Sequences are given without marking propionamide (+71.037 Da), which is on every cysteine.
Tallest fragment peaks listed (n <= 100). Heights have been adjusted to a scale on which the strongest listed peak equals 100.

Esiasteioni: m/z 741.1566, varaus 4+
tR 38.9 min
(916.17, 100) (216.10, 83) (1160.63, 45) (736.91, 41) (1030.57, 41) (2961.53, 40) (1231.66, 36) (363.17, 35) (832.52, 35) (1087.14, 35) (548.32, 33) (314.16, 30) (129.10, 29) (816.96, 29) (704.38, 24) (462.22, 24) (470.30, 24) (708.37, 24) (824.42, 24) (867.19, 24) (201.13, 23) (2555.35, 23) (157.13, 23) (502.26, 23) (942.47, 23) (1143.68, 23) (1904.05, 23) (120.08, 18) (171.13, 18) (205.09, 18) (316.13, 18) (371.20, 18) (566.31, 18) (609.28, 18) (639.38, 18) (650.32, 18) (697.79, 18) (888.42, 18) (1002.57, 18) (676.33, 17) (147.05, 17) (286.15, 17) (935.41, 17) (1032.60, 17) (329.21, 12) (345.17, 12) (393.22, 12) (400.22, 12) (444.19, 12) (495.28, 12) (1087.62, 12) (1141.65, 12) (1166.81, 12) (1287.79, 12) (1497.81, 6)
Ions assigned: 548.32 (y4), 832.52 (y7 +KGV), 1032.60 (y9 +AE), 1160.63 (y11 +GA), 1231.66 (y12 +A), 816.96 (y15^2+ +VCK), 1904.05 (y18 +SLA), 1030.57 (y20^2+ +GV), 1143.68 (y22^2+ +IL), 916.17 (y27^3+), 216.10 (b2 +SQ), 363.17 (b3 +F), 942.47 (b10-NH3), 736.91 (precursor-NH3^4+), 201.13 (int SL), 400.22 (int AAEK)
Assignment: SQFGANAILGVSLAVCKAGAAEKGVPLYR 90%
Modified residues: only the fixed ones | Chemical formula: C132H217N37O38S | Calculated monoisotopic mass: 2960.5906 Da | Precursor mass error: +2.3 ppm | Bonds covered: 11 of 28 | Observed mass: 2960.597 Da | Order not fixed by the main ion series: S1-Q2, G4-A7, G10-V11, S12-A14, V15-K17, G19-A20, A21-E22, K23-V25, P26-R29

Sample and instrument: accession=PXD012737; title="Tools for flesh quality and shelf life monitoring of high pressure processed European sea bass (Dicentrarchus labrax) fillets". Sample species: Dicentrarchus labrax. Sample details: run type: pooled QC. Proteolysis was carried out with trypsin. Measurements were performed with TripleTOF 5600 as the instrument.